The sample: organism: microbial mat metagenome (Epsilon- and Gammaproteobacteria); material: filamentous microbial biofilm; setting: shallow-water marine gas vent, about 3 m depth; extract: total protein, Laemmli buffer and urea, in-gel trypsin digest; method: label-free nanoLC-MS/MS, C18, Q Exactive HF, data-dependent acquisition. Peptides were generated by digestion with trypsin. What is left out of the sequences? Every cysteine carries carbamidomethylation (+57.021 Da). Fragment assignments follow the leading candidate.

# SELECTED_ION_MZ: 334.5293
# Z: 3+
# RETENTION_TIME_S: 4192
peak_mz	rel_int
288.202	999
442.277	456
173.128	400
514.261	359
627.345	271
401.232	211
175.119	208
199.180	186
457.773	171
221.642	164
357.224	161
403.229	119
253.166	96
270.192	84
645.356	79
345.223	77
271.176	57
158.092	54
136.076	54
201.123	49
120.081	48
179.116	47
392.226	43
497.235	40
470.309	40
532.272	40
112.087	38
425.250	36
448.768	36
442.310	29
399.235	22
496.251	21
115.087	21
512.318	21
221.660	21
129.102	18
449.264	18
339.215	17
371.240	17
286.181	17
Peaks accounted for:
175.119 → y1
288.202 → y2
403.229 → y3
532.272 → y4
645.356 → y5
401.232 → y6++
457.773 → y7++
201.123 → b2
357.224 → b3
179.116 → b3++
470.309 → b4
158.092 → y1-NH3
270.192 → y2-H2O
271.176 → y2-NH3
514.261 → y4-H2O
627.345 → y5-H2O
392.226 → y6-H2O++
448.768 → y7-H2O++
449.264 → y7-NH3++
339.215 → b3-H2O
173.128 → a2
442.310 → a4
399.235 → int(RLE)
512.318 → int(LRLE)
112.087 → R-NH3 immonium
Best match: SLRLEDLR
Confidence: 99%
PTMs: none
Elemental formula: C42H76N14O14
Calculated monoisotopic mass: 1000.5665 Da
Precursor error: -0.5 ppm
Backbone bonds with an ion: 7 of 7
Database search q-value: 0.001
Neutral mass: 1000.566 Da
Residues whose order the peaks leave open: none